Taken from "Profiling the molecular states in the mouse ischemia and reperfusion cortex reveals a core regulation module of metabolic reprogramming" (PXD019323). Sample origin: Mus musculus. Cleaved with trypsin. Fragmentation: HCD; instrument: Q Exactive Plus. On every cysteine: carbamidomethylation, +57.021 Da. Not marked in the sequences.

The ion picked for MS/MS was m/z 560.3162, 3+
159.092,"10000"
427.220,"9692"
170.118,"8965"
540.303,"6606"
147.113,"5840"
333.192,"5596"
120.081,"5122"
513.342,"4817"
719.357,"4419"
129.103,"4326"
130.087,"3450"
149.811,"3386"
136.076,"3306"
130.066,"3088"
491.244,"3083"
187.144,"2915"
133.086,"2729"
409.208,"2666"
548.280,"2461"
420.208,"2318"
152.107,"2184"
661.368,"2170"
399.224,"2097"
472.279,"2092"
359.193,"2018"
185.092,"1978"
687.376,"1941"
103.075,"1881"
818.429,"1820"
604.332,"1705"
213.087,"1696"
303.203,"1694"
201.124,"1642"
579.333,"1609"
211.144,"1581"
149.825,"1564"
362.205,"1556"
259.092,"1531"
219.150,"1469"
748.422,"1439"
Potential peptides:
1) LSGK[hydroxyisobutyryl]LYLVDLAGSEK | high
Chemical formula: C76H127N17O25; Bond coverage: 9 of 14; Observed mass: 1677.927 Da; Order not shown by the fragments: L1-S2, G3-K4, L5-Y6, G12-E14
Annotated peaks:
129.103: y1-H2O
130.066: y2-NH3(2+)
130.087: y1-NH3
136.076: immonium Y
147.113: y1
201.124: b2
359.193: int. SGK[hydroxyisobutyryl]
399.224: int. VDLA
420.208: y4
472.279: b4
491.244: y5
604.332: y6
719.357: y7
748.422: b6
818.429: y8